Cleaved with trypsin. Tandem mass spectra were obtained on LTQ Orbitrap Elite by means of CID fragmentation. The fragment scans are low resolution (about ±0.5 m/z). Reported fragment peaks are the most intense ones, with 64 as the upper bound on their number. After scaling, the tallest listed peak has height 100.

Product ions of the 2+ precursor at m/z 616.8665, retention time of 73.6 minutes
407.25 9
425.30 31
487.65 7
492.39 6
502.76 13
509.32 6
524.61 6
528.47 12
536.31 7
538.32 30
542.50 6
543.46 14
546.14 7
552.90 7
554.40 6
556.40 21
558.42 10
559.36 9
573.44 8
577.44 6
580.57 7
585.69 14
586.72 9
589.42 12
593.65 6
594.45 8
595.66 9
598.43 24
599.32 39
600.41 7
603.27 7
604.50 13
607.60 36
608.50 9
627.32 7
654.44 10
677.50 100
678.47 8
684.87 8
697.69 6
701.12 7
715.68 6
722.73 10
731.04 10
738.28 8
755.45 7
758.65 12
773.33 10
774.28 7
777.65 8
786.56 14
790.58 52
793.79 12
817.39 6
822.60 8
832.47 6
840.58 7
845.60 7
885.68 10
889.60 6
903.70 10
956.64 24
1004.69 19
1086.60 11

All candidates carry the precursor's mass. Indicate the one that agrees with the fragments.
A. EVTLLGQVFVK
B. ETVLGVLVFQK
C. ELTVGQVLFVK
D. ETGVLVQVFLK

A, sequence EVTLLGQVFVK.

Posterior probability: 99%
Interpreted peaks: b4-18 = 425.30; y4 = 492.39; b5-18 = 538.32; b5 = 556.40; precursor-18^2+ = 607.60; y6 = 677.50; y6 isotope = 678.47; y7 = 790.58; b8-18 = 822.60; b8 = 840.58; y8-18 = 885.68; y8 = 903.70; y9 = 1004.69